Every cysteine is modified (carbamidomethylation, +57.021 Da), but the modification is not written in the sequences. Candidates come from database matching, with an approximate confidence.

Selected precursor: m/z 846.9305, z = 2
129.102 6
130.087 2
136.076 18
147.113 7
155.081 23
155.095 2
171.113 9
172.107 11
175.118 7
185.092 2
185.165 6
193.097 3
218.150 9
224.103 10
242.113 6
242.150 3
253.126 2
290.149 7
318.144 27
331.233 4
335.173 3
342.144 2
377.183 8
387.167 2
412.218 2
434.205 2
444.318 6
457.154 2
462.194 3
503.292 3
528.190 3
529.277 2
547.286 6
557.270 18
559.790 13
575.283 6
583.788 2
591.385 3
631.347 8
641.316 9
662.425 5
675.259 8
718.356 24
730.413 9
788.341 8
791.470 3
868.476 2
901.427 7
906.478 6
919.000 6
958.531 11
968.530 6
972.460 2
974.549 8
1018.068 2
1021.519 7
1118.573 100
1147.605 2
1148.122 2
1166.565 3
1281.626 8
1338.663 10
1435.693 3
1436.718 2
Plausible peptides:
1) LGSPGYPDDEAFLLAK | 99%
PTMs: none
Mass error: +3.4 ppm
Share of listed intensity explained: 70%
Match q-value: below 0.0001
Source protein: Alpha/beta hydrolase (RAM_35650, A0A9R0P3H1)
Species: Amycolatopsis mediterranei
Precursor neutral mass: 1691.846 Da
Peak assignments: {"y(10)": 1118.573, "internal-PGY": 318.144, "y(13)++": 718.356, "internal-PG": 155.081, "b(6)-H2O": 557.270, "immonium Y": 136.076, "y(10)++": 559.790, "y(12)": 1338.663, "internal-GSP-H2O": 224.103, "y(2)": 218.150, "b(2)": 171.113, "y(11)++": 641.316, "y(11)": 1281.626, "internal-PDDEAF": 675.259, "y(9)": 1021.519, "y(1)": 147.113, "b(6)": 575.283, "internal-GSP": 242.113, "a(6)": 547.286, "y(1)-H2O": 129.102, "y(4)": 444.318, "y(6)": 662.425, "y(3)": 331.233, "y(5)": 591.385, "y(7)": 791.470, "internal-PDDEA": 528.190, "y(13)": 1435.693, "b(5)": 412.218, "internal-PDDE": 457.154, "y(1)-NH3": 130.087, "internal-SP": 185.092}
Probable second peptide in the scan: IQVEHTVTEEVTDVDLVQSQLR (3+), giving y(1) 175.118, b(2) 242.150, y(4) 503.292, y(5) 631.347, y(8) 958.531, b(10) 1166.565

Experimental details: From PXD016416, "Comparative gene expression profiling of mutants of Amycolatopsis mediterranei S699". The sample analysed here came from Amycolatopsis mediterranei S699. Sample details: material: cells. Cleavage enzyme: trypsin. Measured on Q Exactive.